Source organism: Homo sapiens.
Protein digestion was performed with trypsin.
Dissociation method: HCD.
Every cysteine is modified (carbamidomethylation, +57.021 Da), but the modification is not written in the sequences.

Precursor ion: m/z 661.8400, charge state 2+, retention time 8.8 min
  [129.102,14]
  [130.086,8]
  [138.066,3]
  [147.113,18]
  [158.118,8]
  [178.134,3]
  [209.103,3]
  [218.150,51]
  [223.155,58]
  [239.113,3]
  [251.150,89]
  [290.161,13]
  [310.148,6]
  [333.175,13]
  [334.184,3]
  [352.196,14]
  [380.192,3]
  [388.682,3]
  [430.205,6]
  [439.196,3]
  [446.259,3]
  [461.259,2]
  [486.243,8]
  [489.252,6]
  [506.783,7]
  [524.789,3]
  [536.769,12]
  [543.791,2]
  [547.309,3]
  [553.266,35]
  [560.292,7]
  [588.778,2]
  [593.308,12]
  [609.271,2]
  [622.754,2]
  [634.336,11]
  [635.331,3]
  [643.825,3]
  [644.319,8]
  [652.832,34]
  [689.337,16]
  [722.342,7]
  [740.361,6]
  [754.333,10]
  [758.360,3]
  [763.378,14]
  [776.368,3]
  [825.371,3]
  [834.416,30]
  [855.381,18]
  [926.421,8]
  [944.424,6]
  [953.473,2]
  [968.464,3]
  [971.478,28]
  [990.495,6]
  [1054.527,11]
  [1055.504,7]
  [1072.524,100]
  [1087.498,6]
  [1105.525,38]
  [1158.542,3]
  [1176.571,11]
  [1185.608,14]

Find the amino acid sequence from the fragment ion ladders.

The precursor's neutral mass is 1321.665 Da, given m/z 661.8400 and charge 2+.

The y ions, taken from the C-terminus, build up from water plus a proton (19.018):
y1 147.113: +128.095 = K
y2 218.150: +71.037 = A
y3 333.175: +115.025 = D
y4 446.259: +113.084 = L/I
y5 547.309: +101.050 = T
y6 634.336: +87.027 = S
y7 763.378: +129.042 = tentatively E
y8 834.416: +71.038 = A
y9 971.478: +137.062 = H
y10 1072.524: +101.046 = T
y11 1185.608: +113.084 = L/I
Subtracting the last y ion from MH+: 137.06 = H

b ladder, starting at 1.007 for a proton, read from the N-terminus:
b2 251.150: +250.143 = a gap that could be H + L/I
b3 352.196: +101.046 = T
b4 489.252: +137.056 = H
b5 560.292: +71.040 = A
b6 689.337: +129.045 = tentatively E
b7 776.368: +87.031 = S
b9 990.495: +214.127 = a gap that could be L/I + T
b10 1105.525: +115.030 = D
b11 1176.571: +71.046 = A
Last b ion to MH+ minus water: 128.09 = K

Putting the steps together: HLTHA{129.045}STLDAK. This is not a full sequence. L stands for leucine or isoleucine, which have the same mass.

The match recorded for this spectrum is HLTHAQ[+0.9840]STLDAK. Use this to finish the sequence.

The gap of 129.045 is Q[+0.9840], calculated 129.043.
Calculated mass 1321.663 Da; observed 1321.665 Da.

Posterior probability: 99%
Ion assignments: 1072.524 = y10+, 251.150 = b2+, 223.155 = a2+, 218.150 = y2+, 1105.525 = b10+, 553.266 = b10++, 652.832 = precursor-H2O++, 834.416 = y8+, 971.478 = y9+, 147.113 = y1+, 689.337 = b6+, 763.378 = y7+, 1185.608 = y11+, 129.102 = y1-H2O+, 352.196 = b3+, 333.175 = y3+, 536.769 = y10++, 593.308 = y11++, 1054.527 = y10-H2O+, 634.336 = y6+, 1176.571 = b11+, 486.243 = y9++, 130.086 = y1-NH3+, 560.292 = b5+, 1055.504 = y10-NH3+, 430.205 = b8-H2O++, 489.252 = b4+, 1087.498 = b10-H2O+, 310.148 = int THA, 990.495 = b9+, 334.184 = b3-H2O+, 439.196 = int THAQ[+0.9840], 239.113 = int TH, 758.360 = b7-H2O+, 776.368 = b7+, 209.103 = int HA, 1158.542 = b11-H2O+, 547.309 = y5+, 388.682 = b7++, 446.259 = y4+, 588.778 = b11++, 461.259 = a4+, 953.473 = y9-H2O+